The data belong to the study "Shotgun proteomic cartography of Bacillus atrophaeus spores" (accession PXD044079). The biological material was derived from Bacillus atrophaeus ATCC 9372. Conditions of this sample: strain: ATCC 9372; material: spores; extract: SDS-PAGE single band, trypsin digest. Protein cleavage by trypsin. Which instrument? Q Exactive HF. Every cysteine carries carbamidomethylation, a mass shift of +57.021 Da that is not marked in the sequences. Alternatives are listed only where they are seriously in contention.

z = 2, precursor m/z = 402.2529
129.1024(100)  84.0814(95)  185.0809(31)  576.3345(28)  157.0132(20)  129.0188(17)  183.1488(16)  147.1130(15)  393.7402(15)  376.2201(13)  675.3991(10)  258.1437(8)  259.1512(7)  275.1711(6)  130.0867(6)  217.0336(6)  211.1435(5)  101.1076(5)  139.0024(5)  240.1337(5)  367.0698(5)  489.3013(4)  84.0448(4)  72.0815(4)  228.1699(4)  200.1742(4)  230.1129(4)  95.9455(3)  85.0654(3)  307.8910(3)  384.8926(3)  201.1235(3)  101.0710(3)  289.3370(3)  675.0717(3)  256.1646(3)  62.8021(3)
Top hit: KVSLTQK
Posterior probability: 0.99
Modifications: none; Error: -0.0 ppm; Matched intensity: 70%; Protein's organism: Bacillus atrophaeus; Precursor neutral mass: 802.491 Da; Order taken from the database: none
Ions assigned: 147.1130 = y1, 275.1711 = y2, 376.2201 = y3, 489.3013 = y4, 576.3345 = y5, 675.3991 = y6, 228.1699 = b2, 129.1024 = y1-H2O, 130.0867 = y1-NH3, 258.1437 = y2-NH3, 211.1435 = b2-NH3, 256.1646 = b5-H2O²⁺, 101.1076 = a1, 200.1742 = a2, 393.7402 = p-NH3²⁺, 72.0815 = V immonium, 84.0448 = Q-NH3 immonium, 84.0814 = K-NH3 immonium, 101.0710 = Q immonium